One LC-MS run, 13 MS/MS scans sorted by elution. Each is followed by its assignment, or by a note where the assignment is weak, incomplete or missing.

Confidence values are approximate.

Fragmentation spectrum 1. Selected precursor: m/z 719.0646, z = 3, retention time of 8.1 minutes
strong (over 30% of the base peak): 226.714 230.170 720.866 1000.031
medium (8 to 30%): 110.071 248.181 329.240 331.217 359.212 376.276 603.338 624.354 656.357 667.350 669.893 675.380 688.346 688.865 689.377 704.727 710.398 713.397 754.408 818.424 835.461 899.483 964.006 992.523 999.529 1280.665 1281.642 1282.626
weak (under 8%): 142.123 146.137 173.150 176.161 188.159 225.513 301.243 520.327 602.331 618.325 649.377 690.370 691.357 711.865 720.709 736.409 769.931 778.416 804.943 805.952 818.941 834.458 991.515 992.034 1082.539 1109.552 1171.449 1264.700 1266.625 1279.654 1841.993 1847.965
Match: [TMT6plex]-ESTAAETTK[TMT6plex]EESGK[TMT6plex]
Chance of being right: 90%
Lower-ranked matches: none
Chemical formula: C82[13C]12H158N19[15N]3O34
Explained intensity: 26%
From protein: Cytochrome B5 isoform C (CYTB5-C, Q9ZNV4)
Position in protein: 95-108
Stretches of unproven order: S2-T3, T7-K9, S12-G13
Assigned peaks: 376.276 = y1, 520.327 = y3, 649.377 = y4, 778.416 = y5, 804.943 = y11(2+), 359.212 = b1, 618.325 = b4, 689.377 = b5, 818.424 = b6, 331.217 = a1, 713.397 = p-NH3(3+), 230.170 = whole tag, 690.370 = b5+i

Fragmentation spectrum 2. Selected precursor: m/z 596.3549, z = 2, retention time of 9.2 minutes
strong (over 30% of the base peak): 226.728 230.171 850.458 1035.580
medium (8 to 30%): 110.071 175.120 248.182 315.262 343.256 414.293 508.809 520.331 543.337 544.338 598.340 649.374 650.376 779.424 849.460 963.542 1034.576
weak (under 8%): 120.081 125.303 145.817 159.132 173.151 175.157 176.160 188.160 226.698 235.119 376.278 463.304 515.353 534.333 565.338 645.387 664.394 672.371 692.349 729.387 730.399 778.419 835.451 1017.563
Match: [TMT6plex]-IAEEGSK[TMT6plex]
Chance of being right: 90%
Lower-ranked matches: none
Chemical formula: C46[13C]8H92N10[15N]2O17
Explained intensity: 37%
Stretches of unproven order: G5-S6
Assigned peaks: 376.278 = y1, 520.331 = y3, 649.374 = y4, 778.419 = y5, 849.460 = y6, 343.256 = b1, 414.293 = b2, 543.337 = b3, 315.262 = a1, 230.171 = whole tag

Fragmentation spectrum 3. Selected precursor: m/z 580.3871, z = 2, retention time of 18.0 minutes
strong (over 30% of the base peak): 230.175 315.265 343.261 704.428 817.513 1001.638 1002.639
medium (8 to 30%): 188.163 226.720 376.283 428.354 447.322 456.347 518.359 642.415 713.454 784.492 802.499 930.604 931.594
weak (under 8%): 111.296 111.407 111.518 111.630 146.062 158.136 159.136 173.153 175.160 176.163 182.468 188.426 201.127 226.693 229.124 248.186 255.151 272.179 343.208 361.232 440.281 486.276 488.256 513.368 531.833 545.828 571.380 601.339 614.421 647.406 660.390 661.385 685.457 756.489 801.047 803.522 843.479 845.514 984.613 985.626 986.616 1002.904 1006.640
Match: [TMT6plex]-LIGEAAK[TMT6plex]
Chance of being right: 70%
Lower-ranked matches: [TMT6plex]-LLGEAAK[TMT6plex] 30%
I/L variants: identical fragment masses.
Assigned peaks, assuming the first: 376.283 = y1, 447.322 = y2, 518.359 = y3, 647.406 = y4, 704.428 = y5, 817.513 = y6, 343.261 = b1, 456.347 = b2, 513.368 = b3, 642.415 = b4, 713.454 = b5, 784.492 = b6, 315.265 = a1, 428.354 = a2, 614.421 = a4, 685.457 = a5, 756.489 = a6, 571.380 = p-H2O(2+), 230.175 = whole tag

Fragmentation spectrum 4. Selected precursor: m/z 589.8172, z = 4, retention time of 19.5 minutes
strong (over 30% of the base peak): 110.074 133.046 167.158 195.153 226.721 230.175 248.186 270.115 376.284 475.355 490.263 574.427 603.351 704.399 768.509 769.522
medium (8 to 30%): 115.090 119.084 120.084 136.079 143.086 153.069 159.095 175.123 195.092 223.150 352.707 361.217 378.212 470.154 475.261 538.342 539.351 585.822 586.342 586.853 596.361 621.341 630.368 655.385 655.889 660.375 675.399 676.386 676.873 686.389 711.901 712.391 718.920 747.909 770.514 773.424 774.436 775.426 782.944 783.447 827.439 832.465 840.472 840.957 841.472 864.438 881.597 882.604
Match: [TMT6plex]-MEITC[Carbamidomethyl]AAC[Carbamidomethyl]DGHLGHVVK[TMT6plex]
Chance of being right: 99%
Lower-ranked matches: none
Chemical formula: C94[13C]8H168N26[15N]2O29S3
Explained intensity: 44%
From protein: Peptide methionine sulfoxide reductase B9 (MSRB9, Q84JT6)
Position in protein: 100-116
Stretches of unproven order: A6-D9, G10-H11, G13-H14
Assigned peaks: 376.284 = y1, 475.355 = y2, 574.427 = y3, 768.509 = y5, 881.597 = y6, 538.342 = y8(2+), 361.217 = b1, 490.263 = b2, 603.351 = b3, 704.399 = b4, 864.438 = b5, 586.853 = y9-H2O(2+), 686.389 = b4-H2O, 470.154 = int(C[Carbamidomethyl]DGH), 110.074 = Imm-H, 133.046 = Imm-C(cam), 230.175 = whole tag, 769.522 = y5+i, 770.514 = y5+2i

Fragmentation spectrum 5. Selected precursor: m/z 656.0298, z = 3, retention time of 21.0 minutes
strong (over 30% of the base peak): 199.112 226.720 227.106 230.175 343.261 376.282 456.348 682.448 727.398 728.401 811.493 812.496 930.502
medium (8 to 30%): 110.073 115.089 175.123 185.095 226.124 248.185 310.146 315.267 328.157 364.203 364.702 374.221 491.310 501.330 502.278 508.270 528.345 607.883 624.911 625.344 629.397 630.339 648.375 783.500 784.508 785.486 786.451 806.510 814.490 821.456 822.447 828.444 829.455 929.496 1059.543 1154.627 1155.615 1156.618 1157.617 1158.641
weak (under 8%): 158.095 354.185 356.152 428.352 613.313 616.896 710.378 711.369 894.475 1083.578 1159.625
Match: [TMT6plex]-LLPEEPETTPQQQAR
Chance of being right: 99%
Lower-ranked matches: none
Chemical formula: C82[13C]4H141N22[15N]O29
Explained intensity: 45%
Stretches of unproven order: P3-E4, P6-E7, Q13-A14
Assigned peaks: 175.123 = y1, 374.221 = y3, 502.278 = y4, 630.339 = y5, 727.398 = y6, 364.203 = y6(2+), 828.444 = y7, 929.496 = y8, 343.261 = b1, 456.348 = b2, 682.448 = b4, 811.493 = b5, 158.095 = y1-NH3, 613.313 = y5-NH3, 710.378 = y6-NH3, 315.267 = a1, 428.352 = a2, 783.500 = a5, 310.146 = int(PET-H2O), 328.157 = int(PET), 354.185 = int(PQQ), 356.152 = int(PEE), 230.175 = whole tag, 711.369 = y6-NH3+i

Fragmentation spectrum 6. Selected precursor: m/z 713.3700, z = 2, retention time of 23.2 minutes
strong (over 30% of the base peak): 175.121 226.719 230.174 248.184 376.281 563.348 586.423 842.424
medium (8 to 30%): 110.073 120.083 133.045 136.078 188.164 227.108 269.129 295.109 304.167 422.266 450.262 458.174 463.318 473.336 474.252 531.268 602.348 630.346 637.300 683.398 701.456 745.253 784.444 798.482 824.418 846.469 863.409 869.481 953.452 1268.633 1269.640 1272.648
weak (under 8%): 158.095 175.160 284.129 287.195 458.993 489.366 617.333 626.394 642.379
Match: [TMT6plex]-GYLPEGFEER
Chance of being right: 99%
Lower-ranked matches: none
Chemical formula: C62[13C]4H97N14[15N]O20
Explained intensity: 33%
From protein: UDP-glycosyltransferase 92A1 (UGT92A1, Q9LXV0)
Position in protein: 335-344
Stretches of unproven order: P4-E5, F7-E8
Assigned peaks: 175.121 = y1, 304.167 = y2, 637.300 = y5, 863.409 = y7, 287.195 = b1, 450.262 = b2, 563.348 = b3, 846.469 = b6, 158.095 = y1-NH3, 422.266 = a2, 284.129 = int(PEG), 120.083 = Imm-F, 136.078 = Imm-Y, 230.174 = whole tag

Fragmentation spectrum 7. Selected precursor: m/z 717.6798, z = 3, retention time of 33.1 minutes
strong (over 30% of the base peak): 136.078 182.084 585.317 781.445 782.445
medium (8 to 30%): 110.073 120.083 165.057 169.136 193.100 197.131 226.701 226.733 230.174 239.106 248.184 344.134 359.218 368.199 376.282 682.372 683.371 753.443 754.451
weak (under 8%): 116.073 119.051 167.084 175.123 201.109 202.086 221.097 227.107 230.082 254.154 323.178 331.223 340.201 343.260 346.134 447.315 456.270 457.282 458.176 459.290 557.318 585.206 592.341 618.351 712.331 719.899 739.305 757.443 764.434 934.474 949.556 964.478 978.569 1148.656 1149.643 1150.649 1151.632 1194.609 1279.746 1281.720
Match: [TMT6plex]-EPEPVPVGNPMDNSGYGY
Chance of being right: 90%
Lower-ranked matches: none
Chemical formula: C92[13C]4H140N21[15N]O32S
Explained intensity: 58%
From protein: Chaperonin 60 subunit beta 1, chloroplastic (CPN60B1, P21240)
Position in protein: 583-600
Stretches of unproven order: P6-Y16
Assigned peaks: 182.084 = y1, 239.106 = y2, 359.218 = b1, 456.270 = b2, 585.317 = b3, 682.372 = b4, 781.445 = b5, 221.097 = y2-H2O, 331.223 = a1, 557.318 = a3, 753.443 = a5, 169.136 = int(PV-CO), 197.131 = int(PV), 202.086 = int(NS), 227.107 = int(PE), 230.082 = int(DN), 254.154 = int(PVG), 344.134 = int(PMD), 368.199 = int(PVGN), 458.176 = int(NPMD), 136.078 = Imm-Y, 230.174 = whole tag

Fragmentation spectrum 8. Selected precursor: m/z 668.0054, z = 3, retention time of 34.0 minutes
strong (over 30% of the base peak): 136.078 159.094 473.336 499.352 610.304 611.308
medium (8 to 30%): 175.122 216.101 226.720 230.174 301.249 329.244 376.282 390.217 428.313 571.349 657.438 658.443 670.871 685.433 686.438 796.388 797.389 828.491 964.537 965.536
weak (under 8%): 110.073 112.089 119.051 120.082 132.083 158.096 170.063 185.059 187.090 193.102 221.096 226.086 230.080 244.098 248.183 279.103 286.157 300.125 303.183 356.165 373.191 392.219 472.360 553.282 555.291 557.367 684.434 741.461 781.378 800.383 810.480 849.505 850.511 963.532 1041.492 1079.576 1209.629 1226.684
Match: [TMT6plex]-VVAWYDNEWGYSQR
Chance of being right: 99%
Lower-ranked matches: none
Chemical formula: C90[13C]4H129N22[15N]O26
Explained intensity: 61%
Stretches of unproven order: Y5-D6, N7-E8
Assigned peaks: 175.122 = y1, 303.183 = y2, 390.217 = y3, 553.282 = y4, 610.304 = y5, 796.388 = y6, 329.244 = b1, 428.313 = b2, 499.352 = b3, 685.433 = b4, 963.532 = b6, 158.096 = y1-NH3, 286.157 = y2-NH3, 373.191 = y3-NH3, 301.249 = a1, 657.438 = a4, 193.102 = int(GY-CO), 216.101 = int(SQ), 221.096 = int(GY), 226.086 = int(NE-H2O), 230.080 = int(DN), 244.098 = int(NE), 279.103 = int(YD), 112.089 = Imm-R-NH3, 136.078 = Imm-Y, 159.094 = Imm-W, 230.174 = whole tag

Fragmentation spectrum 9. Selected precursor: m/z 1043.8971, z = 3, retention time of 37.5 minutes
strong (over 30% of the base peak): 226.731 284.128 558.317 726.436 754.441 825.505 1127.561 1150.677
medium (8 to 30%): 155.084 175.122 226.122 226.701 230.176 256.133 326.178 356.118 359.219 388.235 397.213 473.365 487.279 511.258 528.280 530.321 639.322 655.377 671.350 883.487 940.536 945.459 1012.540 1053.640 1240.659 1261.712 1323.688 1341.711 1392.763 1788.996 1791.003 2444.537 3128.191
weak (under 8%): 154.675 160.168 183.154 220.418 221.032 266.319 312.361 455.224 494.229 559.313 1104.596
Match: [TMT6plex]-EQAPVEEDITPGELNQPIDVPQLNVR
Chance of being right: 99%
Lower-ranked matches: none
Chemical formula: C133[13C]4H222N35[15N]O47
Explained intensity: 79%
From protein: (thale cress) hypothetical protein (At2g45010, A0A178VV31)
Position in protein: 16-41
Stretches of unproven order: P11-L14, N15-Q16, P17-I18, P21-L23, N24-V25
Assigned peaks: 175.122 = y1, 388.235 = y3, 726.436 = y6, 825.505 = y7, 940.536 = y8, 1150.677 = y10, 1392.763 = y12, 1788.996 = y16, 359.219 = b1, 487.279 = b2, 558.317 = b3, 655.377 = b4, 754.441 = b5, 883.487 = b6, 1012.540 = b7, 1127.561 = b8, 1240.659 = b9, 1341.711 = b10, 1261.712 = y11-NH3, 1323.688 = b10-H2O, 530.321 = a3, 155.084 = int(PG), 226.122 = int(QP), 256.133 = int(TPG), 284.128 = int(PGE), 326.178 = int(PVE), 397.213 = int(APVE), 455.224 = int(PVEE), 511.258 = int(PGELN), 639.322 = int(PGELNQ), 230.176 = whole tag, 559.313 = b3+i

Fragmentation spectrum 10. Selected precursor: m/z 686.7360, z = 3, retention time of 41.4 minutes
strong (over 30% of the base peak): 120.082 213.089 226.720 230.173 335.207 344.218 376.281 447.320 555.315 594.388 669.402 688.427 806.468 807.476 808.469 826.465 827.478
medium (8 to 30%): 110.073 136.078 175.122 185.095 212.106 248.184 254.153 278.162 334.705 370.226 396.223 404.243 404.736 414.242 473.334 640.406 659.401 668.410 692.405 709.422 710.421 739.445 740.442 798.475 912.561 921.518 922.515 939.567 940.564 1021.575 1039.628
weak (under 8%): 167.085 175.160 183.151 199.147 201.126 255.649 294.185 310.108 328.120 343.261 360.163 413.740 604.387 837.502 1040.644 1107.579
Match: [TMT6plex]-NPNLASLVVDPDFAK[TMT6plex]
Chance of being right: 99%
Lower-ranked matches: none
Chemical formula: C88[13C]8H154N20[15N]2O27
Explained intensity: 58%
Stretches of unproven order: P2-N3
Assigned peaks: 376.281 = y1, 447.320 = y2, 594.388 = y3, 709.422 = y4, 806.468 = y5, 921.518 = y6, 344.218 = b1, 555.315 = b3, 668.410 = b4, 739.445 = b5, 826.465 = b6, 939.567 = b7, 692.405 = y4-NH3, 808.469 = b6-H2O, 922.515 = b7-NH3, 1021.575 = b8-NH3, 640.406 = a4, 798.475 = a6, 185.095 = int(DP-CO), 199.147 = int(VV), 201.126 = int(SL), 212.106 = int(PN), 213.089 = int(DP), 328.120 = int(DPD), 360.163 = int(PDF), 396.223 = int(PNLA), 120.082 = Imm-F, 230.173 = whole tag, 940.564 = b7+i

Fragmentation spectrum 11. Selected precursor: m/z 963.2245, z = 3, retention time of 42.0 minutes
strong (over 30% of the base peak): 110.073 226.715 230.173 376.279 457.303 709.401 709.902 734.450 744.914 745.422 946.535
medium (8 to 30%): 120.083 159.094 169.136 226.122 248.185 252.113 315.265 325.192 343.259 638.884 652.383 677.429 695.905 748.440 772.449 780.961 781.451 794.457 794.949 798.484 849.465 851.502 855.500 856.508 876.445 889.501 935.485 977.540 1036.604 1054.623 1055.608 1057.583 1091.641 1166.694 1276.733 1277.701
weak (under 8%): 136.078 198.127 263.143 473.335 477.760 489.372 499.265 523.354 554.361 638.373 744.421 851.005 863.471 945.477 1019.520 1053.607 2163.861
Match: [TMT6plex]-LNPPFGPTLHNAVLLQPDGPGFK[TMT6plex]
Chance of being right: 99%
Lower-ranked matches: none
Chemical formula: C130[13C]8H213N31[15N]2O34
Explained intensity: 65%
Stretches of unproven order: P4-F5, P7-T8, L15-Q16, P20-G21
Assigned peaks: 376.279 = y1, 523.354 = y2, 677.429 = y4, 734.450 = y5, 849.465 = y6, 946.535 = y7, 343.259 = b1, 457.303 = b2, 554.361 = b3, 798.484 = b5, 855.500 = b6, 1053.607 = b8, 1166.694 = b9, 652.383 = b10(2+), 709.401 = b11(2+), 744.914 = b12(2+), 794.457 = b13(2+), 851.005 = b14(2+), 1057.583 = y8-NH3, 781.451 = b5-NH3, 315.265 = a1, 198.127 = int(QP-CO), 226.122 = int(QP), 252.113 = int(HN), 110.073 = Imm-H, 120.083 = Imm-F, 230.173 = whole tag, 709.902 = b11(2+)+i, 745.422 = b12(2+)+i, 794.949 = b13(2+)+i, 856.508 = b6+i

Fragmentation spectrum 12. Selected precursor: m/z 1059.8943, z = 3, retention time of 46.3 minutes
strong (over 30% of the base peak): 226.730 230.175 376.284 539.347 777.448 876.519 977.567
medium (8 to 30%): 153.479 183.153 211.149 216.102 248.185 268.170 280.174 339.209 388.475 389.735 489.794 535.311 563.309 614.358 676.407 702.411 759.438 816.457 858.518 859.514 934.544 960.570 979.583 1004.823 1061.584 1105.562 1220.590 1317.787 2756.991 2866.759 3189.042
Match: [TMT6plex]-EGFITVTPLGALSQTDVDC[Carbamidomethyl]QNYYK[TMT6plex]
Chance of being right: 90%
Lower-ranked matches: none
Chemical formula: C136[13C]8H223N31[15N]2O45S
Explained intensity: 58%
Stretches of unproven order: E1-F3, P8-Q20
Assigned peaks: 376.284 = y1, 539.347 = y2, 702.411 = y3, 816.457 = y4, 563.309 = b3, 676.407 = b4, 777.448 = b5, 876.519 = b6, 977.567 = b7, 759.438 = b5-H2O, 858.518 = b6-H2O, 535.311 = a3, 183.153 = int(PL-CO), 211.149 = int(PL), 216.102 = int(SQ), 268.170 = int(PLG), 339.209 = int(PLGA), 230.175 = whole tag

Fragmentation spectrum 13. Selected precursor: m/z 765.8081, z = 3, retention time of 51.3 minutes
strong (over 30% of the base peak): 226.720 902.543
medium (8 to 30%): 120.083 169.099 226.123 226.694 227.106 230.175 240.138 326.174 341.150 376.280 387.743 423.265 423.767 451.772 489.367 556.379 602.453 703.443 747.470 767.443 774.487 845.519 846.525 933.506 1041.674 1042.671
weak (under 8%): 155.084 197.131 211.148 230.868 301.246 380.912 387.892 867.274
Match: [TMT6plex]-VINFAAGPAALPENVLLK[TMT6plex]
Chance of being right: 99%
Lower-ranked matches: none
Chemical formula: C102[13C]8H181N23[15N]2O27
Explained intensity: 49%
Stretches of unproven order: V1-N3, P8-L11, P12-V15
Assigned peaks: 376.280 = y1, 489.367 = y2, 602.453 = y3, 1041.674 = y7, 556.379 = b3, 703.443 = b4, 774.487 = b5, 845.519 = b6, 902.543 = b7, 301.246 = a1, 226.123 = int(AGP), 240.138 = int(PAA), 341.150 = int(PEN), 120.083 = Imm-F, 230.175 = whole tag, 1042.671 = y7+i

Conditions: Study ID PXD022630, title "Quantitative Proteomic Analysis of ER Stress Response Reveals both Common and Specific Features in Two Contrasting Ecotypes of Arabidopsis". Organism of origin: Arabidopsis thaliana. Recorded for this sample: material: whole seedlings. Protein cleavage by trypsin. The instrument in this experiment was Q Exactive; ions were fragmented by HCD.